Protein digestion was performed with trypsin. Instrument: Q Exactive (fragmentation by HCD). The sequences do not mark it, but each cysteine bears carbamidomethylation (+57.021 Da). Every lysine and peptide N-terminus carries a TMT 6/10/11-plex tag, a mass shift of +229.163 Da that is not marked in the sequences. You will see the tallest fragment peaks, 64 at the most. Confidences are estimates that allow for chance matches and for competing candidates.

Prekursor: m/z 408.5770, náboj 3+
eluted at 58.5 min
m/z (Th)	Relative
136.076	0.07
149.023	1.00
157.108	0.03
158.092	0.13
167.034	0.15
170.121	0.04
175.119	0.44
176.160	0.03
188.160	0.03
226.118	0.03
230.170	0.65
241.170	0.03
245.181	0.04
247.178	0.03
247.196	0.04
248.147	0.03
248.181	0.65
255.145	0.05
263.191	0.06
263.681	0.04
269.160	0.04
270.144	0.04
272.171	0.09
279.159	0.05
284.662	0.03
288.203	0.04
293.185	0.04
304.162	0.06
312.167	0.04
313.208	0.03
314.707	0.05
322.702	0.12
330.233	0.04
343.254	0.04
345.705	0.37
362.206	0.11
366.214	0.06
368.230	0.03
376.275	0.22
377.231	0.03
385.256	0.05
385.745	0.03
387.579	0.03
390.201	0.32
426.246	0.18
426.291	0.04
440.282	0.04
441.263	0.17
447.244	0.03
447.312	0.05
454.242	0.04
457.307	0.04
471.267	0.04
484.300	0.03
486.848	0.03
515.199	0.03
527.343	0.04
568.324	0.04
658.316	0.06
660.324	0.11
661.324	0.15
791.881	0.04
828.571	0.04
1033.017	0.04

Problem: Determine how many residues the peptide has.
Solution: 9 residues long.

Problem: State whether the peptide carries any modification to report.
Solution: Nope.

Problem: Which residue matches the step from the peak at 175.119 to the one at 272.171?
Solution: The observed gap, 97.052, agrees with the residue mass of proline (P), 97.053.

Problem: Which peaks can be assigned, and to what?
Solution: {"175.119": "y1", "272.171": "y2", "471.267": "y4", "568.324": "y5", "284.662": "y5++", "457.307": "b2", "293.185": "b3++", "377.231": "b5++", "441.263": "b6++", "157.108": "y1-H2O", "158.092": "y1-NH3", "255.145": "y2-NH3", "454.242": "y4-NH3", "440.282": "b2-NH3", "368.230": "b5-H2O++", "230.170": "tag ion"}

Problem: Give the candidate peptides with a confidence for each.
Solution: RAQAPQAPR (prob. 99%)